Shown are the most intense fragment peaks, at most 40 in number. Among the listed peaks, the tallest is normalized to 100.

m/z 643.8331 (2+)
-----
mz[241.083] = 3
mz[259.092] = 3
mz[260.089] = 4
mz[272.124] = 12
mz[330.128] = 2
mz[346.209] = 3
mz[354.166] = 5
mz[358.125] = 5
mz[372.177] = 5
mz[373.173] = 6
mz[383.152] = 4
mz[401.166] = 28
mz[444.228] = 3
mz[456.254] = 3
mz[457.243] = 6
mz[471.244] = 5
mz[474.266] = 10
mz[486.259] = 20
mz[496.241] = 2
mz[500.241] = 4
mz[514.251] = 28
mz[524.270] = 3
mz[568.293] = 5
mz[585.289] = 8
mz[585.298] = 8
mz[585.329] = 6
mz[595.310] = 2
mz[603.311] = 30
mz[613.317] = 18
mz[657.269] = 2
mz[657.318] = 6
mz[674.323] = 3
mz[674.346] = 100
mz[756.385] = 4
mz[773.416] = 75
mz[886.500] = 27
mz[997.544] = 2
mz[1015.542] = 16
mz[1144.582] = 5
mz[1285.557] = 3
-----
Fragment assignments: y3 +QAK (346.21) | y4 +Q (474.27) | y5 +E (603.31) | y6 +A (674.35) | y7 +V (773.42) | y8 +L (886.50) | y9 +E (1015.54) | y10 +E (1144.58) | b3 +AAE (272.12) | b4 +E (401.17) | b5 +L (514.25) | b6 +V (613.32) | y4-H2O (456.25) | y4-NH3 (457.24) | y5-H2O (585.30) | y6-NH3 (657.32) | y7-NH3 (756.39) | b4-H2O (383.15) | b5-H2O (496.24) | b6-H2O (595.31) | a4 (373.17) | a5 (486.26) | a6 (585.33) | internal-EE-H2O (241.08) | internal-EE (259.09) | internal-AEE (330.13) | internal-EEL-H2O (354.17) | internal-EEL (372.18) | internal-EELV (471.24)
ID: AAEELVAEQQAK (confidence 99%)
PTMs: none; Calculated mass: 1285.6514 Da; Error: +0.2 ppm; Cleavages seen: 8 of 11; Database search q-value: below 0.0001; Protein match: Kinesin (BruAb1_1029, Q57DA5)

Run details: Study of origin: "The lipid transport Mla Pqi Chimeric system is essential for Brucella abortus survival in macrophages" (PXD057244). The sample was prepared from Brucella abortus. Conditions of this sample: material: cell lysate; extract: Strep-tag affinity pull-down of MpcA (MagStrep XT beads). Digestion of the proteins employed trypsin. Acquired on timsTOF Pro.